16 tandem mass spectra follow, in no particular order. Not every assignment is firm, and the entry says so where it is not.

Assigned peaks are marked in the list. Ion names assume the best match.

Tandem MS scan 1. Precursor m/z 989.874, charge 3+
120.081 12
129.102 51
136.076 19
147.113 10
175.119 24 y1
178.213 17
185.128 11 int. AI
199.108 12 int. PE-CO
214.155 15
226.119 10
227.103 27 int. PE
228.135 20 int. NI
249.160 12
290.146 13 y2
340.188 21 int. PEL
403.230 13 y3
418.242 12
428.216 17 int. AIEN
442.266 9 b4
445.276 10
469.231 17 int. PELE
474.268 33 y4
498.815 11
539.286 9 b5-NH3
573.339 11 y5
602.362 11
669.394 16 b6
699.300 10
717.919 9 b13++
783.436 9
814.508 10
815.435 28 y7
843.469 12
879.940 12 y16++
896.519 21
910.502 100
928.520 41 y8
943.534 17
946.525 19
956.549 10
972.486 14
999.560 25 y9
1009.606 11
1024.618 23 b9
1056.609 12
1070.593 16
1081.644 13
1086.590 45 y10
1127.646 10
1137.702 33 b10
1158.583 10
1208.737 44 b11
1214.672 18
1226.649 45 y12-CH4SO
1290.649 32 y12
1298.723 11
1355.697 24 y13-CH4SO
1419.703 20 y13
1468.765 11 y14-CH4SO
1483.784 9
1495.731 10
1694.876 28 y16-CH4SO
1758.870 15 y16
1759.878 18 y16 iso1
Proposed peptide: KAIENIKNIIAPELEGM(+15.99)SALNQVAIDR as its M+1 isotope 99%
Mods: oxidation on M17
Theoretical neutral mass: 2965.5907 Da

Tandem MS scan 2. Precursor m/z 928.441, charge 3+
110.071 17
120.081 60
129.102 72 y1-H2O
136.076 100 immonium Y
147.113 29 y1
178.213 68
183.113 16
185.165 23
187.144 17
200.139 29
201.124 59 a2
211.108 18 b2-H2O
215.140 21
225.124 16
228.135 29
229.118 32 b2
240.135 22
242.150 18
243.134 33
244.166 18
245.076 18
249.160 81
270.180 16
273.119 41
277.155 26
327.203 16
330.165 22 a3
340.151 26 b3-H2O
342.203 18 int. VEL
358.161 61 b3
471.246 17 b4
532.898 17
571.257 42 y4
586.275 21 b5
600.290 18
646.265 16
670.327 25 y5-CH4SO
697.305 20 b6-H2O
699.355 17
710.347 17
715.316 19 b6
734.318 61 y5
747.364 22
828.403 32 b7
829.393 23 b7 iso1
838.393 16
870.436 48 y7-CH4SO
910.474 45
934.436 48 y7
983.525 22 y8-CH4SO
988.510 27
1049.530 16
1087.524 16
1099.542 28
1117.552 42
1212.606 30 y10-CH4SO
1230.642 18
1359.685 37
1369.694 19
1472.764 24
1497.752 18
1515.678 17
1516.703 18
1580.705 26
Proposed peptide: EVELDELVYITSDNDLTVYNM(+15.99)YK as its M+1 isotope 85%; alternatively EVELDELVYITSDN(+0.98)DLTVYNM(+15.99)YK 5%
Mods: oxidation on M21
Theoretical neutral mass: 2781.2943 Da

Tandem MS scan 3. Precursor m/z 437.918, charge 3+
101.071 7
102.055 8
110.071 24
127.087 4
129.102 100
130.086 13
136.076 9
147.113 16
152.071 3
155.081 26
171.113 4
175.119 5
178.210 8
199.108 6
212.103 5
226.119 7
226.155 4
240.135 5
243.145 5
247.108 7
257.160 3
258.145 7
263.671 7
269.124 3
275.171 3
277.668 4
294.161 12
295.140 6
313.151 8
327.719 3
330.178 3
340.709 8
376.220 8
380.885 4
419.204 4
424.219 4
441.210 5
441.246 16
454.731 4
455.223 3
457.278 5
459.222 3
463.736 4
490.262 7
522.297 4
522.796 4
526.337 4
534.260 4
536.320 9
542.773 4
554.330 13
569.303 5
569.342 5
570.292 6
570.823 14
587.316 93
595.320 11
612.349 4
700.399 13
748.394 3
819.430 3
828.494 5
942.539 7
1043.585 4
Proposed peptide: unidentified

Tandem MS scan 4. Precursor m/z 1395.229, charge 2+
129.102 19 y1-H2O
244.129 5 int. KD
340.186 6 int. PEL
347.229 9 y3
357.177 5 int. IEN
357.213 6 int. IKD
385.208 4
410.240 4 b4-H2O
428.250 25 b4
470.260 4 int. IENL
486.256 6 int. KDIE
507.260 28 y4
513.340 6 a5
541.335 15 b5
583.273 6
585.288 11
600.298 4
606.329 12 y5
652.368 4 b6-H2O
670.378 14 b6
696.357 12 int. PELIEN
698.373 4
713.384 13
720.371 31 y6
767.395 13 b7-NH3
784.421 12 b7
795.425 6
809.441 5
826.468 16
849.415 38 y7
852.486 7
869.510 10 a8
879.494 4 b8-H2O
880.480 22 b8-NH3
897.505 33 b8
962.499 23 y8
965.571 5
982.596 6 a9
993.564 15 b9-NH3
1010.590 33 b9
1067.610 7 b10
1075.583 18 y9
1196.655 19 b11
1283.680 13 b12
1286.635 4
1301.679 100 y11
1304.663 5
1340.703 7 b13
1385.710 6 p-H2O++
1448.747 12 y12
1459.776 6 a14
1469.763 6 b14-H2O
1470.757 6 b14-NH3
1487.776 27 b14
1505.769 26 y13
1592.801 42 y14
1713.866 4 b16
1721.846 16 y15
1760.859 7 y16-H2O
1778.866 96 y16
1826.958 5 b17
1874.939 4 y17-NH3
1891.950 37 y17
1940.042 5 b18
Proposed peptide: AIKDIENLIGESGFPELIENVC(+57.02)SLK as its M+1 isotope 99%
Mods: carbamidomethylation on C22
Theoretical neutral mass: 2787.4364 Da

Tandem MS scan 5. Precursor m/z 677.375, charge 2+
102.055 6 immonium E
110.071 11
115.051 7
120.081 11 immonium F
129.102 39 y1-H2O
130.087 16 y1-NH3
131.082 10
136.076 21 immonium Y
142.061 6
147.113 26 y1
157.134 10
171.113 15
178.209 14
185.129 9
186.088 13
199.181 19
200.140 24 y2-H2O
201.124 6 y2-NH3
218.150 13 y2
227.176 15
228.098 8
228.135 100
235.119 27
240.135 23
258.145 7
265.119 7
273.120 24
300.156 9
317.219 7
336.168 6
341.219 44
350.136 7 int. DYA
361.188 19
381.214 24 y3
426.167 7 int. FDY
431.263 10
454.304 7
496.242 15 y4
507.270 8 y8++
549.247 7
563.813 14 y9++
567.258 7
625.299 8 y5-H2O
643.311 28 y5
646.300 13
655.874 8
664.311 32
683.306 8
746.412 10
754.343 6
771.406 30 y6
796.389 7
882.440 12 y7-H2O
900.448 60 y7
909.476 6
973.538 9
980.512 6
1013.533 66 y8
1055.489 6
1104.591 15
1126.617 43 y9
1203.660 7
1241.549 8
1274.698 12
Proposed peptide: (+42.01)-AILIEKFDYAK as its M+1 isotope 99%
Mods: acetylation on the N-terminus
Theoretical neutral mass: 1351.7388 Da

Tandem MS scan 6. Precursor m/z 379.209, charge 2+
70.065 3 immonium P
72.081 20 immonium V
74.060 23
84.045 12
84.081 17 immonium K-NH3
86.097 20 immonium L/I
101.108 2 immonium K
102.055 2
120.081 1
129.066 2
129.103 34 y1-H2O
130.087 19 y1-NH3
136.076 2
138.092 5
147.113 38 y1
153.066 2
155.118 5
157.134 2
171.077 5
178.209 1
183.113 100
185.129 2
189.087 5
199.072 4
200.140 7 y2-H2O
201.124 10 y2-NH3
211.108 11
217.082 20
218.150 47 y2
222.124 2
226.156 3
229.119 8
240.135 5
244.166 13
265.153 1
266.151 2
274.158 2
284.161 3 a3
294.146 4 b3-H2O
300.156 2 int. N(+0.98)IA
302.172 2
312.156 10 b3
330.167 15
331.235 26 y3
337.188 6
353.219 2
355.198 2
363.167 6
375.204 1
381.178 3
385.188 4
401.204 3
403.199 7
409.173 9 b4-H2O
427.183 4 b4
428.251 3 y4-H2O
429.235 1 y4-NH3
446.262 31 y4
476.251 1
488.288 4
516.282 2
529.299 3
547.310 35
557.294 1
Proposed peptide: VPN(+0.98)N(+0.98)IAK 99%
Mods: deamidation on N3 and deamidation on N4
Theoretical neutral mass: 756.4018 Da

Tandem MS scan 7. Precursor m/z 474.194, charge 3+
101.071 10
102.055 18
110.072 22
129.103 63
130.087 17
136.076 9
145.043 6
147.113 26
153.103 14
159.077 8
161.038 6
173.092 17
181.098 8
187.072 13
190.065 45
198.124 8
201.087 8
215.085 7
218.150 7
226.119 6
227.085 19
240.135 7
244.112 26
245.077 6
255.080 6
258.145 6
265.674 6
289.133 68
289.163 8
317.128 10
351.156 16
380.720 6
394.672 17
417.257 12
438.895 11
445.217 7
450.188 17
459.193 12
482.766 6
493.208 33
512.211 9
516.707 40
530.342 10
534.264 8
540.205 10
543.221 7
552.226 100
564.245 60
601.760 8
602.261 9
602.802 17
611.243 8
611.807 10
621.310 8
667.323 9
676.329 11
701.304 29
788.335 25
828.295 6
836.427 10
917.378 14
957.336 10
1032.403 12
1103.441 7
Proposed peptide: unidentified

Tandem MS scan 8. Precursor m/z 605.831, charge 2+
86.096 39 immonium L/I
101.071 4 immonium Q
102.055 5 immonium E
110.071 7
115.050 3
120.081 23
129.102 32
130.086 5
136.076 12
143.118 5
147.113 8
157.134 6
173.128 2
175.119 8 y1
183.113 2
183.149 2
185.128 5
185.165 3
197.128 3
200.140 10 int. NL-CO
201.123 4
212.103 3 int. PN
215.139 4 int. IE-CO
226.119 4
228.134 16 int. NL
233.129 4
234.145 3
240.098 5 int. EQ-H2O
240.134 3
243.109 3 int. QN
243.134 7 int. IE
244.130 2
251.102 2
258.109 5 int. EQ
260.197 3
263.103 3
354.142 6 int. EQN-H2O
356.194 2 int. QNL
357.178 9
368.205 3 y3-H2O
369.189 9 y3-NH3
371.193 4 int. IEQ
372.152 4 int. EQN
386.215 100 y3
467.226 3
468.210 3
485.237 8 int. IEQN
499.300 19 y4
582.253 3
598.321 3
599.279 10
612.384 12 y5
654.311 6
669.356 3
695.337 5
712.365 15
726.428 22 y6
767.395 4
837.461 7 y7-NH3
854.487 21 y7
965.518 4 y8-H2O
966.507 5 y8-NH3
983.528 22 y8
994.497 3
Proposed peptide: (+42.01)-AIEQNLIPNR as its M+1 isotope 90%
Mods: acetylation on the N-terminus
Theoretical neutral mass: 1208.6513 Da

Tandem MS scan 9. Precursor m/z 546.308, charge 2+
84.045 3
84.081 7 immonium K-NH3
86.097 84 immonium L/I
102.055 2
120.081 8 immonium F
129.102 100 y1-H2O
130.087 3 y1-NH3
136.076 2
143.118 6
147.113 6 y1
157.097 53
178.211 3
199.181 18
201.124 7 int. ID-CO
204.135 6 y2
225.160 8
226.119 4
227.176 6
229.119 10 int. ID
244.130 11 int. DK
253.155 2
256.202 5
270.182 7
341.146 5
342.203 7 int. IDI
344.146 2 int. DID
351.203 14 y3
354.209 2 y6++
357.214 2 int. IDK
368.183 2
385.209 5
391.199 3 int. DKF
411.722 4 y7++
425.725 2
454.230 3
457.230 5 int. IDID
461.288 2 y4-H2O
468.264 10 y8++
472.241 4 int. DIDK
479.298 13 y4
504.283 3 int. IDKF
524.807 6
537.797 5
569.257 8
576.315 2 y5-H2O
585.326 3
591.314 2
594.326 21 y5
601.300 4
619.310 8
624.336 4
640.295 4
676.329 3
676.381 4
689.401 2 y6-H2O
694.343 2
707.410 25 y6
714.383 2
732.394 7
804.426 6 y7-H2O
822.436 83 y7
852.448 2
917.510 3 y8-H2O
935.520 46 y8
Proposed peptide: (+42.01)-IIDIDKFGK as its M+1 isotope 90%
Mods: acetylation on the N-terminus
Theoretical neutral mass: 1089.6070 Da

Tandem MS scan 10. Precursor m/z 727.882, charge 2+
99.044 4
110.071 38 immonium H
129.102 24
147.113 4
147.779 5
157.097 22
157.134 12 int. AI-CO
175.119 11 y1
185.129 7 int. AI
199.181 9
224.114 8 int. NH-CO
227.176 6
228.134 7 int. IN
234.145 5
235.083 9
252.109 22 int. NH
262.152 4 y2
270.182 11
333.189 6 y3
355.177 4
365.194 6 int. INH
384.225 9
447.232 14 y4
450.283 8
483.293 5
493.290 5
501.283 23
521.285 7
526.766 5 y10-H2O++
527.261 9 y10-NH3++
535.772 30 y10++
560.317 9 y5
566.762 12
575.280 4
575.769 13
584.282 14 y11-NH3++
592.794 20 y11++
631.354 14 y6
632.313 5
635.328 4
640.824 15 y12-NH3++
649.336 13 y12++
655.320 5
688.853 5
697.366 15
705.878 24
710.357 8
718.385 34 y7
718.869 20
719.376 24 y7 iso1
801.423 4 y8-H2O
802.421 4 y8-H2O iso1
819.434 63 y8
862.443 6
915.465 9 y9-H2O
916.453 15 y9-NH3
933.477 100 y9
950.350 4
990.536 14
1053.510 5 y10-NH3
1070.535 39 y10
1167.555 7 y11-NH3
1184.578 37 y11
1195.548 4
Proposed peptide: (+42.01)-IINHNTSAINASR as its M+2 isotope 99%
Mods: acetylation on the N-terminus
Theoretical neutral mass: 1451.7481 Da

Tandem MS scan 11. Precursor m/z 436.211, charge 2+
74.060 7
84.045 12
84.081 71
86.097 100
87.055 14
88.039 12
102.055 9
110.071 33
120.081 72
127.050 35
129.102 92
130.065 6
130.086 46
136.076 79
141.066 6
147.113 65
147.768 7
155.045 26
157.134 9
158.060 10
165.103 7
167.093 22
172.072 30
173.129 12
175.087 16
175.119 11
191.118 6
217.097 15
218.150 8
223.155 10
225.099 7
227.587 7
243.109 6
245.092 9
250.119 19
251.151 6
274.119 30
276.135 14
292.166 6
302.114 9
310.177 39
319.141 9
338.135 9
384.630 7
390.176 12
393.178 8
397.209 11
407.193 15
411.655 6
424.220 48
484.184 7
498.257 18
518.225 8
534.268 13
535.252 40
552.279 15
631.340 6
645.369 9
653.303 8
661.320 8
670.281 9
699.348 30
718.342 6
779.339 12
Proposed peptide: not identified

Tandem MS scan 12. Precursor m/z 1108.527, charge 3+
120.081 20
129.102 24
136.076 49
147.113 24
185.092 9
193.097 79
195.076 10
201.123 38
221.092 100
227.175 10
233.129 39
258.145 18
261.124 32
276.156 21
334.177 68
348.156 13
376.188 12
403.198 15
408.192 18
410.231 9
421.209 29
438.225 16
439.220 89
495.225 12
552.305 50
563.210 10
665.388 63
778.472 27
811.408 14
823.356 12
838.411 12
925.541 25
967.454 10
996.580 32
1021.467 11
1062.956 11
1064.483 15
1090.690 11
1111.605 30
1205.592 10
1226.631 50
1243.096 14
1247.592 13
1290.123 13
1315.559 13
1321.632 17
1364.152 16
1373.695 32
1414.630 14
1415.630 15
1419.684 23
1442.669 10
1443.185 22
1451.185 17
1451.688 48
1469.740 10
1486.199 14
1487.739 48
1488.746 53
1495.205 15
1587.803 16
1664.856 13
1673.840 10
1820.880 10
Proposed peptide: none found

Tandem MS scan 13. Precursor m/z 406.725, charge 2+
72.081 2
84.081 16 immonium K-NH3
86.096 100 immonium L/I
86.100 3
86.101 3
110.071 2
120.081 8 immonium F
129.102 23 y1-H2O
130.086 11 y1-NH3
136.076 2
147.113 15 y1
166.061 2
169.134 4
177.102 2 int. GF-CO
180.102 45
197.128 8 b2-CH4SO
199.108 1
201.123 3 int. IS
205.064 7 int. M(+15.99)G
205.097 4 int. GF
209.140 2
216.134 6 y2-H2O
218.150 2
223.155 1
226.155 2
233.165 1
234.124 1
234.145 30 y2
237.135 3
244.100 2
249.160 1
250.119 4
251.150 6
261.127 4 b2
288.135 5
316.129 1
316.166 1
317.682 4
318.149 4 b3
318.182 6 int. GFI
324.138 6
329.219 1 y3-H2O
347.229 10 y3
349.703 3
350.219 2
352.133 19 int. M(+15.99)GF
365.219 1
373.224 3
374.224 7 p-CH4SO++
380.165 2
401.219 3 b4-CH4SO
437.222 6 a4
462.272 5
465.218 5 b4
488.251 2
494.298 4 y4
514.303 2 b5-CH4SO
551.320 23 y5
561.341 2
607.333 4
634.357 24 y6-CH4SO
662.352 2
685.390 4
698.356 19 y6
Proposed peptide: IM(+15.99)GFISK as its M+1 isotope 99%
Mods: oxidation on M2
Theoretical neutral mass: 810.4310 Da

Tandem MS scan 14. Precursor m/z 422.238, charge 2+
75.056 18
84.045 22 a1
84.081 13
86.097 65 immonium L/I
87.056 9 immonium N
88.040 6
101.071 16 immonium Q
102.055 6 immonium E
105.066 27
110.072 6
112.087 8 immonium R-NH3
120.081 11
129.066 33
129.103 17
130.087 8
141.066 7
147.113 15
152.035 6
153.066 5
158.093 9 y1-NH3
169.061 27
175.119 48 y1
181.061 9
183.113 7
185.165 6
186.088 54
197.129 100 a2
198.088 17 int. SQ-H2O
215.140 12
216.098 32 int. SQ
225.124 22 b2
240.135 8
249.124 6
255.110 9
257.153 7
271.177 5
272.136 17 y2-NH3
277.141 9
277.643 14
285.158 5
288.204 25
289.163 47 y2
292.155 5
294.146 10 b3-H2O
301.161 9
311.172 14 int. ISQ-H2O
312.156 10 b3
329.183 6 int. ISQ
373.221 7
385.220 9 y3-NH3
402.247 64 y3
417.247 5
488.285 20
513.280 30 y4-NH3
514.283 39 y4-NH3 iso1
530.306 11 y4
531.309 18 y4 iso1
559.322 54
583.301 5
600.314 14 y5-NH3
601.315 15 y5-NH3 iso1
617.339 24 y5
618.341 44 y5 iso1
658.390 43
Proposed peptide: (-18.01)-EISQLNR as its M+2 isotope 90%
Mods: cyclisation to pyroglutamate on the N-terminus
Theoretical neutral mass: 840.4454 Da

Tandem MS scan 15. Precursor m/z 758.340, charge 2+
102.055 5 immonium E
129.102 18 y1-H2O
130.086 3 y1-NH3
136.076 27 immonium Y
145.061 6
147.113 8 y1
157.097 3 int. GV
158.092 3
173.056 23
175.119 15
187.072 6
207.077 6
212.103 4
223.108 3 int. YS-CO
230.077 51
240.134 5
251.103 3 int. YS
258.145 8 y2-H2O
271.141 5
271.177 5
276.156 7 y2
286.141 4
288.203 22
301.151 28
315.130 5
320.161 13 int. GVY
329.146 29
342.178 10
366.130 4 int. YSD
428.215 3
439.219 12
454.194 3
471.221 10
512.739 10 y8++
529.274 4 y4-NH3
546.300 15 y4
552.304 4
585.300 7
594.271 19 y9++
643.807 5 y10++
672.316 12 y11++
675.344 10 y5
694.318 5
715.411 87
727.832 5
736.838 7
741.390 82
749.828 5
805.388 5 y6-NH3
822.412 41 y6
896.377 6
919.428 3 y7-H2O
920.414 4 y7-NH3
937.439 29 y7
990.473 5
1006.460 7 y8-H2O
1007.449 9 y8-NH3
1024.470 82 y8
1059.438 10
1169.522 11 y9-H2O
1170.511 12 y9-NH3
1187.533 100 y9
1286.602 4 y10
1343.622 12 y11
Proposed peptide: (+42.01)-EGVYSDFENREK as its M+1 isotope 99%
Mods: acetylation on the N-terminus
Theoretical neutral mass: 1513.6685 Da

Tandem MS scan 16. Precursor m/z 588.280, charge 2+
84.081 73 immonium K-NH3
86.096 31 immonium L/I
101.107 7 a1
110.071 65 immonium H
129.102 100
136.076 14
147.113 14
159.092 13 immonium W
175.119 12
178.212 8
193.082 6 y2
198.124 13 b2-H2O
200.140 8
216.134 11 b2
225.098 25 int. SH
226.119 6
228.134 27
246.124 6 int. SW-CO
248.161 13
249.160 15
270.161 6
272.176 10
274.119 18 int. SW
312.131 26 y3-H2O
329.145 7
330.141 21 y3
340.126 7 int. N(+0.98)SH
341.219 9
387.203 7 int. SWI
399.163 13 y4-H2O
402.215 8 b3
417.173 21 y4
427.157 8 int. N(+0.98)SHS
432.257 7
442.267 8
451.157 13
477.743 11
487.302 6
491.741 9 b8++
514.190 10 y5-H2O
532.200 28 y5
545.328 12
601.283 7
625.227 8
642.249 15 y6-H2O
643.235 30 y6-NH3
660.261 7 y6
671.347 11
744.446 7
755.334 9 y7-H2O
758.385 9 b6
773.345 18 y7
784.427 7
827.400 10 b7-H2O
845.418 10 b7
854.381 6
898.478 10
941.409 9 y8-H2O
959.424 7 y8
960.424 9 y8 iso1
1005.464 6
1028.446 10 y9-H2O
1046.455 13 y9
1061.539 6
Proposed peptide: KSWIQN(+0.98)SHSS as its M+1 isotope 99%
Mods: deamidation on N6
Theoretical neutral mass: 1173.5415 Da

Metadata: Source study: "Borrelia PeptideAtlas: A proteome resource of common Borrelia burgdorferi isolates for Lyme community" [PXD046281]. The sample comes from Borreliella burgdorferi. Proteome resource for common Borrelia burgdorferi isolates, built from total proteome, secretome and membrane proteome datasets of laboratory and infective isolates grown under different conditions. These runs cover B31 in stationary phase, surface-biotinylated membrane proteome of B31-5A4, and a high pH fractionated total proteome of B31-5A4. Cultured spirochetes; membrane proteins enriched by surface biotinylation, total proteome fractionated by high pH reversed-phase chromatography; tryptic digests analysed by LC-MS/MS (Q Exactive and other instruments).